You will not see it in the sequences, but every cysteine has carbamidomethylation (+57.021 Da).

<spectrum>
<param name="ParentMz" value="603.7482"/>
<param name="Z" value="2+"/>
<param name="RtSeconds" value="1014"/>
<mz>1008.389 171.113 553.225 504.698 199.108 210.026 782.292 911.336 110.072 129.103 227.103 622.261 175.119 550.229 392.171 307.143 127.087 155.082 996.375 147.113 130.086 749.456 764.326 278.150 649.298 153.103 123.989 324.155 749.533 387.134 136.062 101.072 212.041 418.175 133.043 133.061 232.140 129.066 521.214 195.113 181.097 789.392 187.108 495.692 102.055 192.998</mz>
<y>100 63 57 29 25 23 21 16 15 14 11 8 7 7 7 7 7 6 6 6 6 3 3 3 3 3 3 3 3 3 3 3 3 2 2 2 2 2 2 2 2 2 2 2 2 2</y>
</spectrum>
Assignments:
175.12	y1 +R
232.14	y2 +G
392.17	y3 +C
521.21	y4 +E
622.26	y5 +T
782.29	y6 +C
911.34	y7 +E
1008.39	y8 +P
504.70	y8^2
553.23	y9^2 +P
199.11	b2 +TP
495.69	y8-18^2
181.10	b2-18
278.15	b3-18
171.11	a2
195.11	internal PP
227.10	internal PE
324.16	internal PPE
387.13	internal PEC
102.06	imm E
133.04	imm C(cam)
Best hit: TPPECTECGR, firm
Chemical formula: C46H75N15O19S2 | Calculated monoisotopic mass: 1205.4805 Da | Precursor mass error: +1.1 ppm | Share of listed intensity explained: 73% | Bond coverage: 9 of 9 | Residues whose order the peaks leave open: none

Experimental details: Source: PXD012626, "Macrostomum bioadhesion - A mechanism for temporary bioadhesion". Species sampled: Macrostomum lignano. The study identifies the proteins behind temporary adhesion in the flatworm Macrostomum lignano. Adhesive footprints from intact and tail-amputated worms, deglycosylated tail tissue, and lectin PNA pull-downs with blocked-lectin controls were analysed by LC-MS/MS after digestion with different proteases. Conditions of this sample: strain: DV1; material: tail tissue; extract: deglycosylated. Proteolysis was carried out with trypsin. The mass spectrometer used was Q Exactive, with HCD as the fragmentation method.